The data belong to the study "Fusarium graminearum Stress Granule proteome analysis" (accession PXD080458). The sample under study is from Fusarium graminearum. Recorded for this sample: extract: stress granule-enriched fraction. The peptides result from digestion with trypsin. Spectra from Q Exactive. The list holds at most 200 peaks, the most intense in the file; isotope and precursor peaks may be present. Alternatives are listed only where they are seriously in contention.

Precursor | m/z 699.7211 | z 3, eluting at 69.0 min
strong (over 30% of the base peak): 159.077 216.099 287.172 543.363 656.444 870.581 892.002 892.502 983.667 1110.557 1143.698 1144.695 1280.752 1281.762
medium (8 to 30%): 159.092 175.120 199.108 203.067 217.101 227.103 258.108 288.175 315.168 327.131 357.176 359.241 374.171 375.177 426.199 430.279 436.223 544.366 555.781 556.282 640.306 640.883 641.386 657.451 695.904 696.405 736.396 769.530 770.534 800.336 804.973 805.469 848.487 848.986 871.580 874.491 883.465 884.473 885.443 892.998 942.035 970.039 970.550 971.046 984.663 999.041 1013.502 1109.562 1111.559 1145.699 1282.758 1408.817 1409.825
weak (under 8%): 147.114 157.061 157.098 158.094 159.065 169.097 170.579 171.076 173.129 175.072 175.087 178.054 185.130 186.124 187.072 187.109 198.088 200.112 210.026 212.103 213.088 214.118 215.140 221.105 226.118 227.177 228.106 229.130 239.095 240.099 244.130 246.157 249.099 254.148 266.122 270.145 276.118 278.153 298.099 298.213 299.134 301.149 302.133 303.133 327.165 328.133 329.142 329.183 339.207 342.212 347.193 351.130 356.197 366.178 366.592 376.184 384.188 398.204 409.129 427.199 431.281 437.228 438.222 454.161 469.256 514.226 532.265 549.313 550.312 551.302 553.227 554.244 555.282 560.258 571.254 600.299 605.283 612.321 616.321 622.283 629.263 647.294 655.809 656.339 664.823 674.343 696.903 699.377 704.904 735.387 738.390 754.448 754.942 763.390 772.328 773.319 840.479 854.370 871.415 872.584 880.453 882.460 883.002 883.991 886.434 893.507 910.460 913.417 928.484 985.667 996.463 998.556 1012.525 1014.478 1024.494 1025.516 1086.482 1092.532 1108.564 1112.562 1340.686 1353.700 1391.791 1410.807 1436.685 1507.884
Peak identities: {"175.120": "y1 +R", "246.157": "y2 +A", "359.241": "y3 +L", "430.279": "y4 +A", "543.363": "y5 +L", "656.444": "y6 +I", "769.530": "y7 +L", "870.581": "y8 +T", "983.667": "y9 +I", "1143.698": "y10 +C[Carbamidomethyl]", "1280.752": "y11 +H", "640.883": "y11^2+", "1408.817": "y12 +Q", "704.904": "y12^2+", "1507.884": "y13 +V", "754.448": "y13^2+", "804.973": "y14^2+ +T", "848.487": "y15^2+ +S", "892.002": "y16^2+ +S", "970.039": "y18^2+ +GV", "998.556": "y19^2+ +G", "159.077": "b2 +TG", "216.099": "b3 +G", "315.168": "b4 +V", "664.823": "b13^2+", "158.094": "y1-17", "229.130": "y2-17", "342.212": "y3-17", "1391.791": "y12-17", "695.904": "y12-18^2+", "696.405": "y12-17^2+", "883.002": "y16-18^2+", "198.088": "b3-18", "384.188": "b5-18", "605.283": "b12-18^2+", "655.809": "b13-18^2+", "287.172": "a4", "157.061": "int. SS-18", "157.098": "int. GV", "169.097": "int. VS-18", "175.072": "int. SS", "185.130": "int. LA", "187.109": "int. VS", "214.118": "int. GGV", "215.140": "int. IT", "226.118": "int. GVS-18", "227.177": "int. LI", "244.130": "int. GVS", "258.108": "int. SST-18", "276.118": "int. SST", "298.099": "int. HC[Carbamidomethyl]", "298.213": "int. ILA", "301.149": "int. GGVS", "329.183": "int. TVQ", "217.101": "b3 13C", "288.175": "a4 13C", "431.281": "y4 13C", "544.366": "y5 13C", "641.386": "y11^2+ 13C", "657.451": "y6 13C", "696.903": "y12-17^2+ 13C", "770.534": "y7 13C", "805.469": "y14^2+ 13C", "848.986": "y15^2+ 13C", "871.580": "y8 13C", "872.584": "y8 13C2", "892.502": "y16^2+ 13C", "892.998": "y16^2+ 13C2", "893.507": "y16^2+ 13C3", "984.663": "y9 13C", "985.667": "y9 13C2", "1144.695": "y10 13C", "1145.699": "y10 13C2", "1281.762": "y11 13C", "1282.758": "y11 13C2", "1409.825": "y12 13C"}
Candidate peptides: {"TGGVSSTVQHC[Carbamidomethyl]ITLILALAR": 0.99}
Modified residues: carbamidomethylation on C11
Calculated mass: 2096.1412 Da
Mass error: +0.1 ppm
Observed mass: 2096.141 Da